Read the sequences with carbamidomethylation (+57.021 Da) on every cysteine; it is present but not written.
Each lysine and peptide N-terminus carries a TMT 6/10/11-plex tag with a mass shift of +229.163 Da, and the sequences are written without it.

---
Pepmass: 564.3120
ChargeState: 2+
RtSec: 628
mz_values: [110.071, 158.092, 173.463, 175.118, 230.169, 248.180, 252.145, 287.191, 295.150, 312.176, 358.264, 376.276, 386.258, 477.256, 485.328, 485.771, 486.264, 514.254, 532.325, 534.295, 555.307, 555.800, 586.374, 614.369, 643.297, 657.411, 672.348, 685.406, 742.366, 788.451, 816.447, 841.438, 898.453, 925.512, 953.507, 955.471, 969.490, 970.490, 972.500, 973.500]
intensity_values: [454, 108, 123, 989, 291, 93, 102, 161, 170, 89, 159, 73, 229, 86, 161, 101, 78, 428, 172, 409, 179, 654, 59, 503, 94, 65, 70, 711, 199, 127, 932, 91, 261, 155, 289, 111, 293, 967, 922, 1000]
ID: GVVEAMHR
How sure: 0.99
Modifications: only the fixed ones
Elemental formula: C45[13C]4H83N14[15N]O13S
Monoisotopic mass: 1126.6120 Da
Mass error: -2.3 ppm
Intensity explained: 61%
Backbone bonds with an ion: 7 of 7
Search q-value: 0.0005
Source protein: Prohibitin-like protein (CTHT_0041710, G0SAB8)
Measured neutral mass: 1126.609 Da
Peak labels:
m/z 175.12: y1
m/z 816.45: b6
m/z 685.41: b5
m/z 555.80: prec-NH3 2+
m/z 614.37: b4
m/z 110.07: immonium H
m/z 514.25: y4
m/z 230.17: cleaved tag
m/z 953.51: b7
m/z 386.26: b2
m/z 742.37: y6
m/z 555.31: prec-H2O 2+
m/z 295.15: y2-NH3
m/z 485.33: b3
m/z 287.19: b1
m/z 358.26: a2
m/z 925.51: a7
m/z 788.45: a6
m/z 158.09: y1-NH3
m/z 643.30: y5
m/z 841.44: y7
m/z 312.18: y2
m/z 477.26: b7 2+
m/z 657.41: a5
m/z 586.37: a4

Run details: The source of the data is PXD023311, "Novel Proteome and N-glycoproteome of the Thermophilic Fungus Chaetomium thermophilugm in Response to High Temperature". Sample source (organism): Thermochaetoides thermophila. Experimental condition: strain: CGMCC 3.17990; material: mycelium; medium: CCM medium; time: 3 days growth; temperature: 30, 50 and 55 °C mixed in one TMT set; fraction: 5. Digestion of the proteins employed trypsin. Instrument: Q Exactive Plus, HCD.